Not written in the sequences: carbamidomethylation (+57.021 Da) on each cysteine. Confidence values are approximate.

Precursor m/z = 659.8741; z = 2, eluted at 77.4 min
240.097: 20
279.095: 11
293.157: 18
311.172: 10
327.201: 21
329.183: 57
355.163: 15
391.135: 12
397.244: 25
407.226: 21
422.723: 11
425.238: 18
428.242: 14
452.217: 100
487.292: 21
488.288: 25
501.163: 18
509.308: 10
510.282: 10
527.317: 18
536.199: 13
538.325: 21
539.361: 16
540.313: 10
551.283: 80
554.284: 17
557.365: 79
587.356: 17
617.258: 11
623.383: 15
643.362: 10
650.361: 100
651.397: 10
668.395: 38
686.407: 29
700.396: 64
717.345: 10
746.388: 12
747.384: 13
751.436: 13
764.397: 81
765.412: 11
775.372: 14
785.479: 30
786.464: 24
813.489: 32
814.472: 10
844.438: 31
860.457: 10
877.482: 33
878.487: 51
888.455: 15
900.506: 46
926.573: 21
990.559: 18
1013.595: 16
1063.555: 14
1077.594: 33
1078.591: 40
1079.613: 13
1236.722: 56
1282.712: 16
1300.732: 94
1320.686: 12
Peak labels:
* 452.22 = y4
* 551.28 = y5 +V
* 650.36 = y6 +V
* 764.40 = y7 +N
* 877.48 = y8 +L
* 990.56 = y9 +L
* 1077.59 = y10 +S
* 329.18 = b3 +QLS
* 700.40 = y7-CH4SO
* 746.39 = y7-H2O
* 747.38 = y7-NH3
* 860.46 = y8-NH3
* 1013.60 = y10-CH4SO
* 311.17 = b3-H2O
* 425.24 = b4-NH3
* 538.33 = b5-NH3
* 751.44 = b7-NH3
* 327.20 = internal-LNV
* 1078.59 = y10 isotope
Peptide candidates:
- QLSLLNVVGM(ox)TK (confidence 0.99)
Mods: oxidation on M10
Chemical formula: C57H103N15O18S
Monoisotopic mass: 1317.7326 Da
Precursor mass error: +0.8 ppm
Intensity explained: 42%
Bonds covered: 7 of 11
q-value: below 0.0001
From protein: Vacuolar calcium ion transporter (vcx1, O59768)
Position in protein: 43-54
Organism: Schizosaccharomyces pombe
Neutral mass: 1317.734 Da
Order taken from the database: Q1-L2, G9-K12

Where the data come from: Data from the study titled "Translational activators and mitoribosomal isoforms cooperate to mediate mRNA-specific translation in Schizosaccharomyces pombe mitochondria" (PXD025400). The sample under study is from Schizosaccharomyces pombe 927. The sample: material: mitochondria; extract: anti-cMyc immunoprecipitate. Digestion: trypsin. Spectrometer: timsTOF Pro.